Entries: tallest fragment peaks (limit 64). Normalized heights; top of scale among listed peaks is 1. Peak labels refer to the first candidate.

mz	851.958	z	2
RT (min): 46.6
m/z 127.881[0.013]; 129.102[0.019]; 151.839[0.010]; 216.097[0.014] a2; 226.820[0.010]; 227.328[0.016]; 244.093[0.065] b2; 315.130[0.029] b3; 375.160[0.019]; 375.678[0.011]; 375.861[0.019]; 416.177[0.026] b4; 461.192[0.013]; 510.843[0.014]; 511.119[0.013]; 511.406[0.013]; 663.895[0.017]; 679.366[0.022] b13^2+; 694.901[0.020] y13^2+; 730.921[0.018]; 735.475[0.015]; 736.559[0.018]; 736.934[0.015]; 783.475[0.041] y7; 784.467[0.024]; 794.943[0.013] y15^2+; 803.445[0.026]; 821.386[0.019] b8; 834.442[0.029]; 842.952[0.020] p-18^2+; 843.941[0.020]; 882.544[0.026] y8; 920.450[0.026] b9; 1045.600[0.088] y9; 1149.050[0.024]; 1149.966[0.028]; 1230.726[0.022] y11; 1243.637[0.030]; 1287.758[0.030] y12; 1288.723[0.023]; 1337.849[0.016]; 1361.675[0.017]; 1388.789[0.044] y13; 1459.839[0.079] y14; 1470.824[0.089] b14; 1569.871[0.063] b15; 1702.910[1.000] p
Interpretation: NEATGGKYVPRAILVD
P(correct): 99%
PTMs: none | Formula: C75H123N21O24 | Calculated monoisotopic mass: 1701.9050 Da | Share of listed intensity explained: 78% | Cleavages seen: 11 of 15 | Protein match: Tubulin beta chain (TUBB, P07437) | Position in protein: 52-67 | Species: Homo sapiens | Observed mass: 1701.901 Da | Order not shown by the fragments: G6-K7, P10-I13

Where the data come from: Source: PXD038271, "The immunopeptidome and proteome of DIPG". The sample material stems from Homo sapiens. Cell pellets lysed in IGEPAL buffer; serial immunoaffinity capture (BB7.2 then W6/32); acid elution, 5 kDa filter, C18 desalting, iRT spike; nanoLC-MS/MS on Q Exactive Plus, DDA, HCD. Experimental condition: strain: SU-DIPG35; material: cultured cells; health: diffuse intrinsic pontine glioma; medium: tumor stem medium; extract: HLA-A2 peptide pull-down (BB7.2); method: Q Exactive Plus, nanoLC-MS/MS DDA. The experiment did not involve protease digestion of the sample.